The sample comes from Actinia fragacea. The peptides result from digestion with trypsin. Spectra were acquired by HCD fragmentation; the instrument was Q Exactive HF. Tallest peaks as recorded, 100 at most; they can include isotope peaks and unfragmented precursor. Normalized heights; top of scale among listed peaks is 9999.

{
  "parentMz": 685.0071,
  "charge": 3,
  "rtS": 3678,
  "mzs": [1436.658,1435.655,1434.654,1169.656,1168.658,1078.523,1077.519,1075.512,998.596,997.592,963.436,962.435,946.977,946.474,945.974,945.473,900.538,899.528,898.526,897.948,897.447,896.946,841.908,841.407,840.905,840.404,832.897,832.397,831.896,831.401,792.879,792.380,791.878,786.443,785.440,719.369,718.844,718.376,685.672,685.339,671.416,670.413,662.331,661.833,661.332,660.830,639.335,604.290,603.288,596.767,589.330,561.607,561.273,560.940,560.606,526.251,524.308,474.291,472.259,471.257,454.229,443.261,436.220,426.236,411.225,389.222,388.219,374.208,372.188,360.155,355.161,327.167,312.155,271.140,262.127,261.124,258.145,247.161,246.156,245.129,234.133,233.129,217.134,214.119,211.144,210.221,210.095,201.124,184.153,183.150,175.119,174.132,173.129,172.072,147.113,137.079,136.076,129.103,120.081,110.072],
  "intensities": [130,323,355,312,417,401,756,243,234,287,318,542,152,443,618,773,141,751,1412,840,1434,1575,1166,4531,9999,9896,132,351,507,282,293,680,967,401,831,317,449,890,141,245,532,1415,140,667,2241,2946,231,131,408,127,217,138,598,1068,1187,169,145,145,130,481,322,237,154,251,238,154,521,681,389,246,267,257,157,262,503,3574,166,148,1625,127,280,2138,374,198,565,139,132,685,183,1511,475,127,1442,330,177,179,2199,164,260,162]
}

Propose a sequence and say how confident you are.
{"YPIPFDSRPFDETIEAR": "99%"}

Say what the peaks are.
m/z 175.119: y1
m/z 246.156: y2
m/z 589.330: y5
m/z 718.376: y6
m/z 1077.519: y9
m/z 660.830: y11^2
m/z 791.878: y13^2
m/z 840.404: y14^2
m/z 560.606: y14^3
m/z 896.946: y15^2
m/z 945.473: y16^2
m/z 261.124: b2
m/z 374.208: b3
m/z 471.257: b4
m/z 831.896: y14-NH3^2
m/z 831.401: b14-NH3^2
m/z 233.129: a2
m/z 183.150: int. PI-CO
m/z 211.144: int. PI
m/z 217.134: int. PF-CO
m/z 245.129: int. PF
m/z 360.155: int. PFD
m/z 603.288: int. PFDSR
m/z 120.081: imm(F)
m/z 136.076: imm(Y)
m/z 137.079: imm(Y) 13C
m/z 184.153: int. PI-CO 13C
m/z 234.133: a2 13C
m/z 247.161: y2 13C
m/z 262.127: b2 13C
m/z 472.259: b4 13C
m/z 560.940: y14^3 13C
m/z 561.273: y14^3 13C2
m/z 561.607: y14^3 13C3
m/z 604.290: int. PFDSR 13C
m/z 661.332: y11^2 13C
m/z 661.833: y11^2 13C2
m/z 662.331: y11^2 13C3
m/z 792.380: y13^2 13C
m/z 792.879: y13^2 13C2
m/z 832.397: y14-NH3^2 13C
m/z 832.897: y14-NH3^2 13C2
m/z 840.905: y14^2 13C
m/z 841.407: y14^2 13C2
m/z 841.908: y14^2 13C3
m/z 897.447: y15^2 13C
m/z 897.948: y15^2 13C2
m/z 945.974: y16^2 13C
m/z 946.474: y16^2 13C2
m/z 946.977: y16^2 13C3
m/z 1078.523: y9 13C